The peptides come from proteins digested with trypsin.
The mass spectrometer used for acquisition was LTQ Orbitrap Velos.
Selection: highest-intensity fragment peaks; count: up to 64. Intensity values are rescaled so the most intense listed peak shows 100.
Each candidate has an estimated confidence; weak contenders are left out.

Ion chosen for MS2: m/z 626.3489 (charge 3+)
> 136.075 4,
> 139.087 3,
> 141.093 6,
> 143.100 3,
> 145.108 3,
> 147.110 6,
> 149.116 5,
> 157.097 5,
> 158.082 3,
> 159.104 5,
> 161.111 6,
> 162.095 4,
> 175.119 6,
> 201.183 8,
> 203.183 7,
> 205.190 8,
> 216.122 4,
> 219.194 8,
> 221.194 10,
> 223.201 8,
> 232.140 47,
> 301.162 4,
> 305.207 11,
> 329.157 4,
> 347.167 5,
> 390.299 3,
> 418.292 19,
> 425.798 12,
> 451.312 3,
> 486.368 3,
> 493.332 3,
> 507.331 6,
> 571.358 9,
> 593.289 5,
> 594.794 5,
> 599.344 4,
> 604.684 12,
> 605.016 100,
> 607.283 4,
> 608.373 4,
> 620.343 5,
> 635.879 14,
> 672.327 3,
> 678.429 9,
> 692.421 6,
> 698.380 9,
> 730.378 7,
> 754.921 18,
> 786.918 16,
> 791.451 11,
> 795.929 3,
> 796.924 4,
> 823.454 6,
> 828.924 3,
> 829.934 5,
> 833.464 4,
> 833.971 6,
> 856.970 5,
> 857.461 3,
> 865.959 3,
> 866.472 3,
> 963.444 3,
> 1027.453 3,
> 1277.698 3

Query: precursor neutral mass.
(m/z − 1.00728) × 3 = 1876.025 Da.

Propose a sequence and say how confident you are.
#1 [+304.2054]-IK[+304.2054]YQEIM[+15.9949]N[+0.9840]GR | almost certain, 99%

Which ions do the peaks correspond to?
175.119: y1
232.140: y2
347.167: y3
607.283: y5
1027.453: y8
730.378: y9²⁺
418.292: b1
425.798: b2²⁺
507.331: b3²⁺
571.358: b4²⁺
635.879: b5²⁺
692.421: b6²⁺
823.454: b8²⁺
329.157: y3-H2O
672.327: y6-CH4SO
963.444: y8-CH4SO
698.380: y9-CH4SO²⁺
390.299: a1
605.016: p-CH4SO³⁺
620.343: p-H2O³⁺
136.075: imm(Y)

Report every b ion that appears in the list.
b1, b2, b3, b4, b5, b6 and b8.